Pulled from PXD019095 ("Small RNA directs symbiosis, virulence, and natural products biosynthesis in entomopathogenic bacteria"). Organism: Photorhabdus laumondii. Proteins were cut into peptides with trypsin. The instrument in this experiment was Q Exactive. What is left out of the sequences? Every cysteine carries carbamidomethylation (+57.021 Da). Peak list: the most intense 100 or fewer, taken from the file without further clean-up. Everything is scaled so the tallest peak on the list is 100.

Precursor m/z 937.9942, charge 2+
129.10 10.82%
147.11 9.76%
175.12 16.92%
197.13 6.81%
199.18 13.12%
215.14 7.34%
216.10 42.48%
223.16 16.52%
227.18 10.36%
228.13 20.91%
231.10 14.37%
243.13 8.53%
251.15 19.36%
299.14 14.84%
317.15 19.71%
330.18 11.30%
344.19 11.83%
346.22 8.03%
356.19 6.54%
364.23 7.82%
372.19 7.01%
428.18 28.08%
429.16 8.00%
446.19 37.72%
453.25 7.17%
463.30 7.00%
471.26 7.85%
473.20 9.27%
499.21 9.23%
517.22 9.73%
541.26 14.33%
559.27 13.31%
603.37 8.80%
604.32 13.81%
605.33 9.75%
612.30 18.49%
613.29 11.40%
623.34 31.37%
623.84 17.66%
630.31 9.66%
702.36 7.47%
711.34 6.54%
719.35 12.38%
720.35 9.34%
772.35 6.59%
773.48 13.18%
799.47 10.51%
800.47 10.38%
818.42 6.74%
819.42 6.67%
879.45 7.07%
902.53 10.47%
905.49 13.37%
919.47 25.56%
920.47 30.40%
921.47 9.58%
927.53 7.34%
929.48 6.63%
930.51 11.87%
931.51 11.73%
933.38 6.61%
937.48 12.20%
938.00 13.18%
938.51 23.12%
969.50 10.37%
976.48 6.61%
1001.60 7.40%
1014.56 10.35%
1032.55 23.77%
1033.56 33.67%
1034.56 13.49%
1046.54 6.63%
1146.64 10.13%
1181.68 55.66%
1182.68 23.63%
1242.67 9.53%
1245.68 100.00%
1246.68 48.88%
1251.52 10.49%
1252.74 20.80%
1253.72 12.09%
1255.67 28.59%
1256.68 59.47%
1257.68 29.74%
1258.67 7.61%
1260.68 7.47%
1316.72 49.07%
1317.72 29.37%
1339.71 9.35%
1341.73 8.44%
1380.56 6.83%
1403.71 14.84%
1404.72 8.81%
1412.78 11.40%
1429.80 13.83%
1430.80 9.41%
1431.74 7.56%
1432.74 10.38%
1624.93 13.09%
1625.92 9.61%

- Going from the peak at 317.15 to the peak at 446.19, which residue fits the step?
  The observed gap, 129.04, agrees with the residue mass of glutamate (E), 129.04.

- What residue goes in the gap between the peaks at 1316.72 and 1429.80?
  The spacing of 113.08 matches leucine or isoleucine (L/I), whose residue mass is 113.08.

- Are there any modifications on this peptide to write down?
  Yes, this peptide has oxidation on M8.

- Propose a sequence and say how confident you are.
  1. TNTEIAPM[+15.9949]VEGIELTLK (almost certain)

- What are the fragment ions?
  y1-H2O 129.10, y1 147.11, b2 216.10, b3-H2O 299.14, b3 317.15, internal TEI 344.19, b4-H2O 428.18, b4-NH3 429.16, b4 446.19, internal PM[+15.9949]VE 473.20, b5-H2O 541.26, b5 559.27, y5 603.37, b6-H2O 612.30, b6-NH3 613.29, y11^2+ 623.34, y11^2+ 13C 623.84, b6 630.31, y7 773.48, y8 902.53, prec-NH3^2+ 929.48, prec^2+ 938.00, prec^2+ 13C 938.51, y11-CH4SO 1181.68, y11-CH4SO 13C 1182.68, y11 1245.68, y11 13C 1246.68, y12 1316.72, y12 13C 1317.72, y13-NH3 1412.78, y13 1429.80, y13 13C 1430.80

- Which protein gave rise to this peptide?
  Protein GrpE (grpE, Q7N1U7), residues 111 to 127.

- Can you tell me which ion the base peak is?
  The identity of the m/z 1245.68 peak is y11: the last 11 residues (PMVEGIELTLK), charge 1+.

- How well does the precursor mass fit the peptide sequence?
  We calculate m/z 937.9926, so the error is +1.7 ppm.